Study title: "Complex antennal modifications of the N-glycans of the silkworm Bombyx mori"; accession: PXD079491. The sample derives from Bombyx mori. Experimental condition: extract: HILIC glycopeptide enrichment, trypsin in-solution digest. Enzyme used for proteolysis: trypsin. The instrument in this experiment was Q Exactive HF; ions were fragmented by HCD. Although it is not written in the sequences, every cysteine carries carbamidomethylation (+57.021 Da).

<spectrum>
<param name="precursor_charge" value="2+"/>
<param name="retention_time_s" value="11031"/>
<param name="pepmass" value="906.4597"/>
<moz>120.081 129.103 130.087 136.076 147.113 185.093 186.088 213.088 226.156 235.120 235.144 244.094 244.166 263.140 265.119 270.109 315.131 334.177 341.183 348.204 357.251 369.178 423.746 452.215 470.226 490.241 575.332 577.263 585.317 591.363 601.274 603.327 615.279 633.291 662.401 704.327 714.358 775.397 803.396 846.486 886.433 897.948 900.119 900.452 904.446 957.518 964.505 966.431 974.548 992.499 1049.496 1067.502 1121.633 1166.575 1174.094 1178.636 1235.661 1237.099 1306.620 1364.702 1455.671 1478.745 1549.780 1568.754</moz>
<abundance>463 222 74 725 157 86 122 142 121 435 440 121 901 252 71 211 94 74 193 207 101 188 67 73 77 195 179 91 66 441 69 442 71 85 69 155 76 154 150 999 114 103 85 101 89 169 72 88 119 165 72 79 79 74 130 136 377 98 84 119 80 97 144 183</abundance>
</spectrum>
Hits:
1. YVANEGGFQPSAPHIPK | 0.99
Mods: none; Elemental formula: C83H122N22O24; Theoretical neutral mass: 1810.9002 Da; Share of listed intensity explained: 74%; Protein: LCP18 (692371, O96052); Position in protein: 88-104; Peptide ends: one end was not made by the enzyme; Stretches of unproven order: Y1-V2, G7-F8, P10-S11, P13-H14
Fragment matches:
147.113 y1
244.166 y2
357.251 y3
591.363 y5
662.401 y6
846.486 y8
423.746 y8++
974.548 y9
1178.636 y11
1235.661 y12
1364.702 y13
1478.745 y14
1549.780 y15
775.397 y15++
263.140 b2
334.177 b3
577.263 b5
966.431 b9
1455.671 b14
1568.754 b15
129.103 y1-H2O
130.087 y1-NH3
226.156 y2-H2O
957.518 y9-NH3
235.144 a2
897.948 precursor-NH3++
185.093 internal-PS
186.088 internal-AN
235.120 internal-PH
244.094 internal-NE
315.131 internal-ANE
348.204 internal-PHI
490.241 internal-PSAPH
603.327 internal-PSAPHI
120.081 imm F
136.076 imm Y